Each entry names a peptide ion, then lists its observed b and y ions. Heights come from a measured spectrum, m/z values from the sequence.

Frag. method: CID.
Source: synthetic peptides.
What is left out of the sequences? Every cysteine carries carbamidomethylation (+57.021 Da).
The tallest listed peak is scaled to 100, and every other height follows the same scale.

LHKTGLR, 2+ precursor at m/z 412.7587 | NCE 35
574.367   100% = y5; 251.150   73% = b2; 356.217   58% = y6²⁺; 446.272   31% = y4; 223.640   8% = y4²⁺; 379.245   6% = b3; 175.119   5% = y1; 345.224   5% = y3
480.293   3% = b4; 650.398   3% = b6; 288.203   1% = y2; 711.426   1% = y6

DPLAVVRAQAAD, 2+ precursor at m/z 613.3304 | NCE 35
546.812   100% = b11²⁺; 496.277   86% = b5; 595.345   65% = b6; 950.542   43% = b9; 511.293   42% = b10²⁺; 730.384   35% = y7; 829.453   35% = y8; 397.208   28% = b4
631.316   21% = y6; 555.817   16% = y11²⁺; 1021.579   16% = b10; 900.490   14% = y9; 475.215   13% = y5; 751.446   13% = b7; 822.483   13% = b8; 326.171   12% = b3
276.119   9% = y3; 404.178   5% = y4; 507.291   5% = y10²⁺; 205.082   4% = y2; 365.696   3% = y7²⁺; 411.745   2% = b8²⁺; 1013.574   2% = y10; 213.087   1% = b2

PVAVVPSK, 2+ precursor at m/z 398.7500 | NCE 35
600.372   100% = y6; 197.128   30% = b2; 331.198   13% = y3; 529.334   12% = y5; 699.440   10% = y7; 268.166   9% = b3; 430.266   8% = y4; 367.234   6% = b4
466.302   5% = b5; 147.113   1% = y1; 650.387   1% = b7

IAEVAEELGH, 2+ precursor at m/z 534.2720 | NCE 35
655.305   100% = y6; 883.416   73% = y8; 754.373   49% = y7; 584.267   42% = y5; 413.239   30% = b4; 314.171   28% = b3; 185.128   23% = b2; 455.225   21% = y4
484.277   20% = b5; 954.453   14% = y9; 326.182   10% = y3; 442.211   10% = y8²⁺; 613.319   10% = b6; 213.098   9% = y2; 855.446   9% = b8; 742.362   7% = b7
477.730   5% = y9²⁺; 328.156   4% = y6²⁺; 912.467   3% = b9; 156.077   1% = y1

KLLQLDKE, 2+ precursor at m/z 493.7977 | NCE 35
711.440   100% = b6; 745.409   81% = y6; 858.493   67% = y7; 839.535   51% = b7; 276.155   47% = y2; 429.750   44% = y7²⁺; 355.270   26% = b3; 596.413   24% = b5
632.325   21% = y5; 391.182   20% = y3; 242.186   19% = b2; 504.266   17% = y4; 483.329   9% = b4; 148.060   8% = y1; 420.271   7% = b7²⁺; 356.224   4% = b6²⁺
373.208   4% = y6²⁺

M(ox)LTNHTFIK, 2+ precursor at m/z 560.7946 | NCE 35
860.462   100% = y7; 861.392   64% = b7; 974.476   61% = b8; 759.415   43% = y6; 508.313   28% = y4; 261.127   24% = b2; 430.735   24% = y7²⁺; 645.372   24% = y5
407.265   18% = y3; 714.324   17% = b6; 613.276   15% = b5; 260.197   13% = y2; 487.742   10% = b8²⁺; 362.174   9% = b3; 973.547   9% = y8; 476.217   5% = b4
323.190   2% = y5²⁺; 380.211   2% = y6²⁺

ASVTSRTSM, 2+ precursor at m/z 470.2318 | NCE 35
682.319   100% = y6; 391.197   55% = y7²⁺; 581.271   49% = y5; 781.387   26% = y7; 790.405   25% = b8; 359.193   19% = b4; 703.373   16% = b7; 602.326   14% = b6
494.239   13% = y4; 237.090   10% = y2; 341.663   10% = y6²⁺; 434.713   10% = y8²⁺; 150.058   8% = y1; 338.138   8% = y3; 395.706   8% = b8²⁺; 159.076   6% = b2
258.145   6% = b3; 446.225   4% = b5; 868.419   2% = y8

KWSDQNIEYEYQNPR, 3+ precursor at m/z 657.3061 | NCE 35
647.291   100% = b10²⁺; 792.852   73% = b12²⁺; 677.337   64% = y5; 849.873   64% = b13²⁺; 728.823   47% = b11²⁺; 514.273   45% = y4; 386.215   42% = y3; 485.225   38% = y7²⁺
645.299   36% = b5; 969.442   33% = y7; 1001.469   30% = b8; 806.379   28% = y6; 501.238   21% = b8²⁺; 272.172   20% = y2; 582.770   20% = b9²⁺; 872.426   20% = b7
759.342   19% = b6; 1098.485   19% = y8; 898.400   12% = b14²⁺; 339.172   11% = y5²⁺; 549.746   11% = y8²⁺; 606.288   10% = y9²⁺; 1293.575   10% = b10; 436.717   9% = b7²⁺
784.852   9% = y12²⁺; 517.241   7% = b4; 727.339   5% = y11²⁺; 1164.532   5% = b9; 380.175   4% = b6²⁺; 403.693   4% = y6²⁺; 921.408   4% = y14²⁺; 402.214   3% = b3
828.368   3% = y13²⁺; 257.640   2% = y4²⁺; 315.182   2% = b2; 323.153   2% = b5²⁺; 1456.638   2% = b11

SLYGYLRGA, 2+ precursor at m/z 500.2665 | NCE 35
400.208   100% = y7²⁺; 799.410   80% = y7; 636.346   54% = y6; 416.262   26% = y4; 201.123   22% = b2; 364.187   16% = b3; 579.325   16% = y5; 303.178   10% = y3
853.457   10% = b7; 584.271   8% = b5; 421.208   7% = b4; 427.232   7% = b7²⁺; 455.743   4% = b8²⁺; 697.356   4% = b6; 456.751   3% = y8²⁺; 147.076   1% = y2

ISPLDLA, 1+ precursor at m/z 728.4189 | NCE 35
528.303   100% = y5; 639.371   64% = b6; 526.287   14% = b5; 411.260   4% = b4; 615.335   4% = y6; 298.176   1% = b3